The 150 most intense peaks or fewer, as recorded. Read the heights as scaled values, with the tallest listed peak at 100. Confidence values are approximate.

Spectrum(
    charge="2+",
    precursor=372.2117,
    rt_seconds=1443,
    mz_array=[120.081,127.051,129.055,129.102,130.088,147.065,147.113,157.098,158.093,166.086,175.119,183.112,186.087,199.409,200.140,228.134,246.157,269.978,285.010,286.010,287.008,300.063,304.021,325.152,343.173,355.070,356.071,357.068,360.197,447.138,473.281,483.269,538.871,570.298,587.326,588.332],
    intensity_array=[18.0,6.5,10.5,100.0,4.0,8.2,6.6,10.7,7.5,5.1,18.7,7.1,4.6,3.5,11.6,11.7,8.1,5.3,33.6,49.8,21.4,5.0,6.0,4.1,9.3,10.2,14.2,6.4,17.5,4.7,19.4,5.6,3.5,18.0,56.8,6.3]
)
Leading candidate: GVNLNAR (prob. 50%) / GVNINAR (prob. 50%)
Mass alone cannot separate the I and L versions.
Identified fragments under the best match:
ion	m/z
a2	129.10
b2	157.10
y1-NH3	158.09
y1	175.12
int(NA)	186.09
int(NL-CO)	200.14
int(NL)	228.13
y2	246.16
y3-NH3	343.17
y3	360.20
y4	473.28
y5-NH3	570.30
y5	587.33
y5 iso1	588.33

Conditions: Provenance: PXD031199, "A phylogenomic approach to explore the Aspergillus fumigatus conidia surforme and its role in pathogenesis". Experimental condition: material: conidial surface peptides (trypsin shaving); medium: potato dextrose agar. Digested with trypsin. For these measurements the instrument was Q Exactive HF.